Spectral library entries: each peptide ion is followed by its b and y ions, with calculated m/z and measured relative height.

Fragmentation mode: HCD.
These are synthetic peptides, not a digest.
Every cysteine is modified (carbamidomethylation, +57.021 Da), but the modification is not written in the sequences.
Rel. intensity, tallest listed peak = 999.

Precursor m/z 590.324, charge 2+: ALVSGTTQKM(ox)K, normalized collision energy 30
147.11;100 y1,185.13;949 b2,284.20;180 b3,294.15;90 y2,371.23;100 b4,405.21;80 y7 2+,422.24;80 y3,448.73;519 y8 2+
498.26;959 y9 2+,550.30;20 y4,554.81;170 y10 2+,651.35;90 y5,752.40;70 y6,809.42;350 y7,896.45;999 y8,995.52;390 y9
1033.53;40 b10

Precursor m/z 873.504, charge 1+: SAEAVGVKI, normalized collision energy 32
159.08;240 b2,260.20;789 y2,288.12;599 b3,359.16;999 b4,359.27;130 y3,416.29;549 y4,458.22;230 b5,515.25;839 b6
515.36;240 y5,614.31;240 b7,715.43;70 y7,742.41;30 b8

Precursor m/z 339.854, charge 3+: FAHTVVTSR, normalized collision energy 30
175.12;440 y1,219.11;20 b2,229.11;80 b4 2+,231.64;10 y4 2+,262.15;260 y2,356.17;230 b3,363.20;999 y3,400.22;50 y7 2+
435.74;20 y8 2+,457.22;180 b4,462.27;420 y4,556.29;70 b5,561.34;100 y5,662.38;200 y6

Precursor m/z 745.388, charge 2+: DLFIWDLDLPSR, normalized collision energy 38
175.12;110 y1,229.12;879 b2,262.15;20 y2,359.20;360 y3,376.19;480 b3,472.29;999 y4,489.27;30 b4,587.31;150 y5
675.35;20 b5,700.40;380 y6,815.43;340 y7,1001.51;689 y8,1114.59;190 y9,1261.66;50 y10

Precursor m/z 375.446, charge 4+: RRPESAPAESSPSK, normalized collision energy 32
147.11;70 y1,166.10;20 y3 2+,234.14;140 y2,270.16;50 b4 2+,313.67;150 b5 2+,331.20;350 y3,349.19;999 b6 2+,397.72;240 b7 2+
418.23;90 y4,433.24;480 b8 2+,497.76;150 b9 2+,505.26;130 y5,541.27;20 b10 2+,634.30;40 y6,697.37;30 b6

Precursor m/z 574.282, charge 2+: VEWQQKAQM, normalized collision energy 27
150.06;330 y1,229.12;999 b2,278.12;140 y2,349.15;50 y3,367.19;20 y6 2+,400.21;40 b6 2+,415.20;140 b3,435.73;60 b7 2+
460.23;609 y7 2+,477.25;300 y4,499.76;100 b8 2+,524.75;30 y8 2+,543.26;60 b4,605.31;500 y5,671.31;100 b5,733.37;380 y6
799.41;70 b6,870.45;250 b7,919.45;749 y7,998.51;190 b8,1048.49;130 y8

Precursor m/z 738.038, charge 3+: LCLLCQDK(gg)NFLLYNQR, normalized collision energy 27
175.12;120 y1,274.12;589 b2,303.18;50 y2,387.21;470 b3,417.22;230 y3,500.29;120 b4,580.28;799 y4,655.35;40 y9 2+
660.32;50 b5,693.37;999 y5,703.83;110 b10 2+,712.87;60 y10 2+,776.90;40 y11 2+,788.38;40 b6,806.45;699 y6,856.91;250 y12 2+
903.41;70 b7,913.45;280 y13 2+,953.52;290 y7,970.00;350 y14 2+,1050.01;70 y15 2+,1067.56;200 y8